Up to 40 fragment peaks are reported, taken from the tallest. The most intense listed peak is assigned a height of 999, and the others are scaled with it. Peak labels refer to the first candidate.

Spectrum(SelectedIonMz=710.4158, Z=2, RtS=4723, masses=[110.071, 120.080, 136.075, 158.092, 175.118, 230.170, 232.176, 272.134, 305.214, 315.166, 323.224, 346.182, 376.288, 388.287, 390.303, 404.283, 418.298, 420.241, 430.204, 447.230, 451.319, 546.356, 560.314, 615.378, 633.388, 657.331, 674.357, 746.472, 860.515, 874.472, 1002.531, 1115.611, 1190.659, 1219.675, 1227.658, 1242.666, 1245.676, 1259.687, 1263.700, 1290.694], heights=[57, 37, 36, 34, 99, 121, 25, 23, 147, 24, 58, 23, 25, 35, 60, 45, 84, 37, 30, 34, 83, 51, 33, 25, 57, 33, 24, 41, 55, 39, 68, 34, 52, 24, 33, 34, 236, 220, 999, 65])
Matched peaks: 158.092 [y1-NH3]; 175.118 [y1]; 272.134 [y2-NH3]; 305.214 [intact tag]; 315.166 [int. SLN]; 346.182 [y3]; 390.303 [a1]; 418.298 [b1]; 430.204 [y4-NH3]; 447.230 [y4]; 546.356 [b2]; 560.314 [y5]; 615.378 [b3-H2O]; 633.388 [b3]; 657.331 [y6-NH3]; 674.357 [y6]; 746.472 [b4]; 860.515 [b5]; 874.472 [y8]; 1002.531 [y9]
What it could be: {"[TMTpro]-LQSLNLTGNR": 0.99}
Mods: a TMTpro tag on the N-terminus; Intensity explained: 30%; Protein: Leucine-rich repeat-containing protein 47 (Lrrc47, Q505F5); Precursor neutral mass: 1418.817 Da

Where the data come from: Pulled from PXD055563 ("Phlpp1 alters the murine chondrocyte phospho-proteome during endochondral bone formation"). The sample analysed here came from Mus musculus. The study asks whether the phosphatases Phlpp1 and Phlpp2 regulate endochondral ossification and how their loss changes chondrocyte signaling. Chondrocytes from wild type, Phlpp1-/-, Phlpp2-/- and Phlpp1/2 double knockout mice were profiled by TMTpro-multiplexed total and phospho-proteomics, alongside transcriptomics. Sample details: material: chondrocytes; extract: total protein (unenriched); fraction: 02. The sample was digested using trypsin. For these measurements the instrument was Orbitrap Fusion Lumos.